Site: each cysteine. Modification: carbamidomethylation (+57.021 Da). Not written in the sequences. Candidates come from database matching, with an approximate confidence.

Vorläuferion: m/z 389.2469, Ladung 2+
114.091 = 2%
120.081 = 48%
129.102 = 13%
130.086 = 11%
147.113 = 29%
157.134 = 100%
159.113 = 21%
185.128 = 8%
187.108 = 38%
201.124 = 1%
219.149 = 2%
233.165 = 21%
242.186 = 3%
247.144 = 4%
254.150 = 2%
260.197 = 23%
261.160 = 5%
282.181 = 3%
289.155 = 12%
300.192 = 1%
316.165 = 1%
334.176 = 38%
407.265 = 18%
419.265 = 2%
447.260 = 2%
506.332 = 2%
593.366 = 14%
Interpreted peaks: a_2 (157.134), imm. F (120.081), internal-SV (187.108), internal-SVF (334.176), y_1 (147.113), y_2 (260.197), internal-SV-CO (159.113), internal-FI-CO (233.165), y_3 (407.265), y_5 (593.366), y_1-H2O (129.102), y_1-NH3 (130.086), b_2 (185.128), internal-FI (261.160), internal-VF (247.144), y_2-H2O (242.186), internal-LSV-H2O (282.181), y_4 (506.332), internal-VF-CO (219.149), b_3-H2O (254.150), internal-LSVF (447.260), internal-SVF-H2O (316.165), internal-LS (201.124), internal-LSV (300.192)
Best hit: ALSVFIK
Match confidence: 99%
Close rivals: none in contention
Modifications: none; Elemental formula: C38H64N8O9; Precursor mass error: -0.5 ppm; Share of listed intensity explained: 96%; Bonds covered: 5 of 6; Precursor neutral mass: 776.479 Da; Residues the ladder does not order: A1-L2

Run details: Sample conditions: run type: standard. Note that fragmentation was by HCD. These are synthetic peptides, not a digest.